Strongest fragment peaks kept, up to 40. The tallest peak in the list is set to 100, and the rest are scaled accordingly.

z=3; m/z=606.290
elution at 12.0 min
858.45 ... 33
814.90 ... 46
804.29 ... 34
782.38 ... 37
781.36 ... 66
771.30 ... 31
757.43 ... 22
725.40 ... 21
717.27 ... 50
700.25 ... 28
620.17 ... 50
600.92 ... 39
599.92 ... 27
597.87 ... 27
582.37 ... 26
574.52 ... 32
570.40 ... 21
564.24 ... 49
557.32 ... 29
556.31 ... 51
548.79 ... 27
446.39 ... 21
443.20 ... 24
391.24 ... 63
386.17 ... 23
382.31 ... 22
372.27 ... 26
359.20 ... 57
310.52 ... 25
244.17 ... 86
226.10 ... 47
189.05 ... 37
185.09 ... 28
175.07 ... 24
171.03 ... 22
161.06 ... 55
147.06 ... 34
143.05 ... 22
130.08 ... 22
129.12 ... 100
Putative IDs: {"TSDDNSTGEEPQLAKPK": "very high, 99%"}
Calculated monoisotopic mass: 1815.8487 Da
Intensity explained: 59%
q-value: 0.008
From protein: CIN85 and CD2AP related, isoform J (cindr, A0A0B4KI34)
Species: Drosophila melanogaster
Precursor neutral mass: 1815.848 Da
Stretches of unproven order: N5-S6, G8-E10, P11-Q12
Matched peaks:
  147.06 y(1)
  244.17 y(2)
  372.27 y(3)
  443.20 y(4)
  556.31 y(5)
  781.36 y(7)
  391.24 y(7) 2+
  548.79 y(10) 2+
  700.25 y(13) 2+
  757.43 y(14) 2+
  814.90 y(15) 2+
  858.45 y(16) 2+
  189.05 b(2)
  620.17 b(6)
  310.52 b(6) 2+
  129.12 y(1)-H2O
  226.10 y(2)-H2O
  171.03 b(2)-H2O
  161.06 a(2)
  782.38 y(7) isotope

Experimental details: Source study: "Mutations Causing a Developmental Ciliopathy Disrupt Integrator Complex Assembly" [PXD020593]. The study covers Drosophila melanogaster and Homo sapiens. Conditions of this sample: strain: S2. Proteins were proteolysed with trypsin. Acquisition instrument: Orbitrap Fusion. Fragment m/z values are accurate only to about 0.5.